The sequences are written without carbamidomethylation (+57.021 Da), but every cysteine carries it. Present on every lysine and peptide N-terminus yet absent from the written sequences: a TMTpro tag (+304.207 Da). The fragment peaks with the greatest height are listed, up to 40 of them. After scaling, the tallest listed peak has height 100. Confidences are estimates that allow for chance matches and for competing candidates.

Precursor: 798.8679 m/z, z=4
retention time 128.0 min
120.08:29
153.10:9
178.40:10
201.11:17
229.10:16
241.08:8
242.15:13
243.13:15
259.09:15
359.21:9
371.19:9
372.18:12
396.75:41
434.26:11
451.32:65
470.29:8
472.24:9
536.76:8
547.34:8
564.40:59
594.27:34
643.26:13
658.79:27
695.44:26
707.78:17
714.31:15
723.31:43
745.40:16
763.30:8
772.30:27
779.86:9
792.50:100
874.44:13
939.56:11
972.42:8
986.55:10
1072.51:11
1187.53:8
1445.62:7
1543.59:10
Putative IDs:
#1 ELS[Phospho]EES[Phospho]EDEELQLEEFPMLK (confidence 99%)
Modifications: phosphorylation on S3 and phosphorylation on S6
Chemical formula: C120[13C]14H214N24[15N]4O54P2S
Monoisotopic mass: 3191.4407 Da
Mass error: +0.6 ppm
Share of listed intensity explained: 65%
Backbone bonds with an ion: 8 of 19
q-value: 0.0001
Protein match: DnaJ homolog subfamily C member 2 (DNAJC2, Q99543)
Residues: 58-77
Species: Homo sapiens
Measured neutral mass: 3191.442 Da
Residues whose order the peaks leave open: S3-E5, S6-E15
Ions assigned:
  792.50 y4
  451.32 y1
  564.40 y2
  396.75 y4(2+)
  120.08 imm. F
  695.44 y3
  201.11 internal PM-28
  745.40 b4-98
  229.10 internal PM
  259.09 internal EE
  243.13 internal EL
  242.15 internal LQ
  874.44 b5-98
  372.18 internal EEL
  939.56 y5
  434.26 b1
  1543.59 b10-98
  371.19 internal ELQ
  470.29 y5(2+)
  241.08 internal EE-18
  972.42 b5
  547.34 b2

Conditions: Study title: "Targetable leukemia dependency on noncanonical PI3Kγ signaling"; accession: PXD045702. The sample under study is from Homo sapiens. Sample conditions: extract: phosphopeptide enrichment (Fe-NTA). The peptides result from digestion with trypsin. Fragment spectra were generated by HCD and measured on Orbitrap Fusion Lumos.